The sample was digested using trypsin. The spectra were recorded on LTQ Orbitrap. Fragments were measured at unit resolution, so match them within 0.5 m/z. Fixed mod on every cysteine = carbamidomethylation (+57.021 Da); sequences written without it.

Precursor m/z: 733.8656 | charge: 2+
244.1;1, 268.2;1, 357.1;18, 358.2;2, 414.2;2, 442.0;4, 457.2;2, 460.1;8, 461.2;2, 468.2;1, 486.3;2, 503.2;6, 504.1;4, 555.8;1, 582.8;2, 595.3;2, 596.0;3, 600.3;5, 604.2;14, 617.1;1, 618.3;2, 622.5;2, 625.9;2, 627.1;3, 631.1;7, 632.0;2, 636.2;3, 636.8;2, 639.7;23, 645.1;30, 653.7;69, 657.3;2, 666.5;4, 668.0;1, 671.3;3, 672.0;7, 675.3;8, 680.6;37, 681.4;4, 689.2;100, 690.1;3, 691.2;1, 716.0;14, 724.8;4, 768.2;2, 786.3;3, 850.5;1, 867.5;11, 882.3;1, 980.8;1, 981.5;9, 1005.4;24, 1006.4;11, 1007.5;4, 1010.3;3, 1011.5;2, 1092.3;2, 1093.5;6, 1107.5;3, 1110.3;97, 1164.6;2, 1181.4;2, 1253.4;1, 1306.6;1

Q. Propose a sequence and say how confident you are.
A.
#1 VNSGVSHSVNEPVAA [99%]

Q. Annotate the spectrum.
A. 357.1 y4, 600.3 y6, 604.2 b12 2+, 653.7 b13 2+, 675.3 y14-H2O 2+, 680.6 b14-H2O 2+, 689.2 b14 2+, 724.8 parent-H2O 2+, 786.3 y8, 867.5 b9, 981.5 b10, 1093.5 b11-NH3, 1110.3 b11, 1306.6 b13

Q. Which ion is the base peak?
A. The peak at m/z 689.2 is the ion b14 2+, which here means the first 14 residues (VNSGVSHSVNEPVA), charge 2+.